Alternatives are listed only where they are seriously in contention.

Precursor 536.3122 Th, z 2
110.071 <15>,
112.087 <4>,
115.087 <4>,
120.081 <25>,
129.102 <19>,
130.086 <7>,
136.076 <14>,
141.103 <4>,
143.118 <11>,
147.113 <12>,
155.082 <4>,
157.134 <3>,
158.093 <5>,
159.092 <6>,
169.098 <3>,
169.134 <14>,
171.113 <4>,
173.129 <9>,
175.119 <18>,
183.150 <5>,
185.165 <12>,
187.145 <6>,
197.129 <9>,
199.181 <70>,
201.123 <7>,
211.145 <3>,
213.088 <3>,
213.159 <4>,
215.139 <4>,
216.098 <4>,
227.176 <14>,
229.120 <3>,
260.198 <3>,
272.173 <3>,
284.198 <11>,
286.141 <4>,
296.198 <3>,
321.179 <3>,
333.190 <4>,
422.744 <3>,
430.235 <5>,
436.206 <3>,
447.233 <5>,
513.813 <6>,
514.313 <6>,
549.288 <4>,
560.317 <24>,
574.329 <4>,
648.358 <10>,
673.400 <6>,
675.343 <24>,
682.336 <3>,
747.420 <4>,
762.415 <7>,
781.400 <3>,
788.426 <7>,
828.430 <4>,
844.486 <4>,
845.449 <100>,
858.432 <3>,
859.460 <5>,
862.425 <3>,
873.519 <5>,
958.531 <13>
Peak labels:
y8: 845.449
a2: 199.181
y6: 675.343
y5: 560.317
y1: 175.119
b2: 227.176
y9: 958.531
b3: 284.198
internal IG-CO: 143.118
internal ID-CO: 201.123
y7: 788.426
y1-NH3: 158.093
y4: 447.233
internal GID: 286.141
y8-NH3: 828.430
internal IG: 171.113
y3: 333.190
imm R-NH3: 112.087
internal ID: 229.120
Peptide call: IIGIDLNASR
Assignment confidence: 99%
PTMs: none
Calculated mass: 1070.6084 Da
Mass error: +1.3 ppm
Bond coverage: 8 of 9
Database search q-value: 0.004
Protein: Alcohol dehydrogenase 1 (LOC123091374, A0A9R1GIU2)
Organism: Triticum aestivum
Measured neutral mass: 1070.610 Da

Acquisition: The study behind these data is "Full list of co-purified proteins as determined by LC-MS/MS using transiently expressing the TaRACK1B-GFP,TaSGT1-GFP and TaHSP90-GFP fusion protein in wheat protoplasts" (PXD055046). Biological source: Triticum aestivum. Recorded for this sample: material: protoplasts; genotype: transient expression of TaSGT1-GFP; treatment: bait TaSGT1-GFP; time: 16 h after transfection; extract: immunoprecipitation eluate. Proteins were proteolysed with trypsin. Peptide fragmentation: HCD.